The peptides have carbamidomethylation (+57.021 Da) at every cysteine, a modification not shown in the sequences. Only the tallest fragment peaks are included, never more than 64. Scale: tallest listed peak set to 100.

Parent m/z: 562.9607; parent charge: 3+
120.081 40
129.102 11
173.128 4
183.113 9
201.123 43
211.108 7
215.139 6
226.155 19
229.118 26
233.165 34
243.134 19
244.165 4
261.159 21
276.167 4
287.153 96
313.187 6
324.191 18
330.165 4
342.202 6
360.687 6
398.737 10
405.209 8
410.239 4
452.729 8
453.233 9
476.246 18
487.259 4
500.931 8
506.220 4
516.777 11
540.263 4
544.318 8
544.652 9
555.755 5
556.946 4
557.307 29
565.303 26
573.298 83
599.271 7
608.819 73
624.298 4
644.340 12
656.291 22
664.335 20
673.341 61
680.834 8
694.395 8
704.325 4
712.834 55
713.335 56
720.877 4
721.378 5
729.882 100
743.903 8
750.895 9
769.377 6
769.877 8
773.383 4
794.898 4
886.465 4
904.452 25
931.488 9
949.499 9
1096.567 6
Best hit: EVLESPKPSFPAETR, 0.99
Molecular formula: C75H119N19O25
Calculated monoisotopic mass: 1685.8625 Da
Precursor mass error: -1.3 ppm
Bond coverage: 11 of 14
Annotation: 276.17 is y2 +TR, 405.21 is y3 +E, 476.25 is y4 +A, 573.30 is y5 +P, 287.15 is y5^2, 360.69 is y6^2 +F, 904.45 is y8 +PS, 452.73 is y8^2, 516.78 is y9^2 +K, 565.30 is y10^2 +P, 608.82 is y11^2 +S, 673.34 is y12^2 +E, 729.88 is y13^2 +L, 229.12 is b2 +EV, 342.20 is b3 +L, 664.34 is y12-H2O^2, 720.88 is y13-H2O^2, 211.11 is b2-H2O, 324.19 is b3-H2O, 453.23 is b4-H2O, 540.26 is b5-H2O, 949.50 is b9-H2O, 1096.57 is b10-H2O, 201.12 is a2, 215.14 is internal LE-CO, 226.16 is internal PK, 243.13 is internal LE, 313.19 is internal SPK, 330.17 is internal LES, 410.24 is internal SPKP, 557.31 is internal PKPSF, 120.08 is immonium F, 721.38 is y13-H2O^2+i

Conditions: Sample conditions: run type: standard. MS/MS fragmentation: HCD. The sample consists of synthetic peptides.